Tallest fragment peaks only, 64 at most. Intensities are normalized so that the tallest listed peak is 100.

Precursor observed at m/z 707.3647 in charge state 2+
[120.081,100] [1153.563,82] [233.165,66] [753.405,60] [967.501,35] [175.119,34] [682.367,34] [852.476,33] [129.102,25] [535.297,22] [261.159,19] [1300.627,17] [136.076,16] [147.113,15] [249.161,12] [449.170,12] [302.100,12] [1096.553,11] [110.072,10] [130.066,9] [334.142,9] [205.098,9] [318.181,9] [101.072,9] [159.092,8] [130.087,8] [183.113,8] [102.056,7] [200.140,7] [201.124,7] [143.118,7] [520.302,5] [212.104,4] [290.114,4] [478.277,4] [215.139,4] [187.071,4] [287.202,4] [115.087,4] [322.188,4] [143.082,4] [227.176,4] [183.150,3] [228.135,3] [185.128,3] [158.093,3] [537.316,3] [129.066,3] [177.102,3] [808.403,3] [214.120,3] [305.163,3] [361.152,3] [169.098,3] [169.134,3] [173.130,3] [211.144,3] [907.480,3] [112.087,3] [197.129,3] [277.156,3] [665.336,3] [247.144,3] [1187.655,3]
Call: IFGEDVAFGGVFR
How sure: confident, 99%
Other contenders: none found
Formula: C67H96N16O18
Error: +4.2 ppm
Explained intensity: 73%
Neutral mass: 1412.715 Da
Order taken from the database: G10-V11
Marked peaks:
- y1, 175.119
- y2, 322.188
- y4, 478.277
- y5, 535.297
- y6, 682.367
- y7, 753.405
- y8, 852.476
- y9, 967.501
- y10, 1096.553
- y11, 1153.563
- y12, 1300.627
- b2, 261.159
- b3, 318.181
- y1-NH3, 158.093
- y2-NH3, 305.163
- y6-NH3, 665.336
- a2, 233.165
- internal FG-CO, 177.102
- internal GE, 187.071
- internal FG, 205.098
- internal GGV, 214.120
- internal VF, 247.144
- internal GED, 302.100
- internal FGE, 334.142
- internal FGED, 449.170
- E immonium, 102.056
- R-NH3 immonium, 112.087
- F immonium, 120.081

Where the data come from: This sample is of Homo sapiens origin. The sample: material: liver tissue; method: LC-MS/MS, Q Exactive HF. Fragmentation technique: HCD.